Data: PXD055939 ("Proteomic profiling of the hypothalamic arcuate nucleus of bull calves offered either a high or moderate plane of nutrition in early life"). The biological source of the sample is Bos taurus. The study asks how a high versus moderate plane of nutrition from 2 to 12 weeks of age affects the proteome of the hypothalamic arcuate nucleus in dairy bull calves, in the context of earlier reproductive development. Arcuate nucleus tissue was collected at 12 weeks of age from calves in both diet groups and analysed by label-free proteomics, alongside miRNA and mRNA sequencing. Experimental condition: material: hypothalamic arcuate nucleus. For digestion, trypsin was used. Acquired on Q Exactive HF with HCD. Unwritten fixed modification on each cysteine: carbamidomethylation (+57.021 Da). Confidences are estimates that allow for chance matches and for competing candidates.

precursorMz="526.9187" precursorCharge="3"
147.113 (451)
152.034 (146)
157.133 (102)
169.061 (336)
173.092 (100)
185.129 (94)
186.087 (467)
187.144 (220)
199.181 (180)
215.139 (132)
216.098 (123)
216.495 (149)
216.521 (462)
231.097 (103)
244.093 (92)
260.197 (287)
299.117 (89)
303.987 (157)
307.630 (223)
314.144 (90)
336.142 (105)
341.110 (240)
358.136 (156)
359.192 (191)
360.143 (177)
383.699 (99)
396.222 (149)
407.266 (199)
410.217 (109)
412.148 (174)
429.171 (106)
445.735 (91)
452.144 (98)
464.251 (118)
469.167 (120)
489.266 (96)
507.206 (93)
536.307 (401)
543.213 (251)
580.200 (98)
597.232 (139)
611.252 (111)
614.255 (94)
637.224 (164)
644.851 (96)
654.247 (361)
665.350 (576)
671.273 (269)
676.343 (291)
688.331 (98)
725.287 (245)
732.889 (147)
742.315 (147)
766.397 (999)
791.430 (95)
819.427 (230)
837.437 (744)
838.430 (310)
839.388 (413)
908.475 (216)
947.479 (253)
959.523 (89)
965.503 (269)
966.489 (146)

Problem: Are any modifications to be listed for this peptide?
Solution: No, none to report.

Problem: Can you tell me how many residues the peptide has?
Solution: 15 residues.

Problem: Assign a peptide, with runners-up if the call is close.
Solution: GQQDNAGAATEEFIK - 0.99

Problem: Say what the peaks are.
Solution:
y1 +K 147.113
y2 +I 260.197
y3 +F 407.266
y4 +E 536.307
y5 +E 665.350
y6 +T 766.397
y6(2+) 383.699
y7 +A 837.437
y8 +A 908.475
y9 +G 965.503
b2 +GQ 186.087
b3 +Q 314.144
b4 +D 429.171
b5 +N 543.213
b6 +A 614.255
b7 +G 671.273
b8 +A 742.315
y7-H2O 819.427
y7-H2O(2+) 410.217
y8-H2O(2+) 445.735
y9-H2O 947.479
y13-H2O(2+) 688.331
b2-NH3 169.061
b4-NH3 412.148
b6-NH3 597.232
b7-NH3 654.247
b8-NH3 725.287
int. AT 173.092
int. QD-CO 216.098
int. TE 231.097
int. QD 244.093
int. QDN 358.136
int. TEE 360.143
int. TEEF 507.206

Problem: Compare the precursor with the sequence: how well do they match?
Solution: The calculated m/z is 526.9180, so the error is +1.3 ppm.

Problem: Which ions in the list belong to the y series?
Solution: y1, y2, y3, y4, y5, y6, y7, y8 and y9.

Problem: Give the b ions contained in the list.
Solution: b2, b3, b4, b5, b6, b7 and b8.

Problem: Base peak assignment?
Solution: That's y6 at m/z 766.397, in other words the last 6 residues (TEEFIK), charge 1+.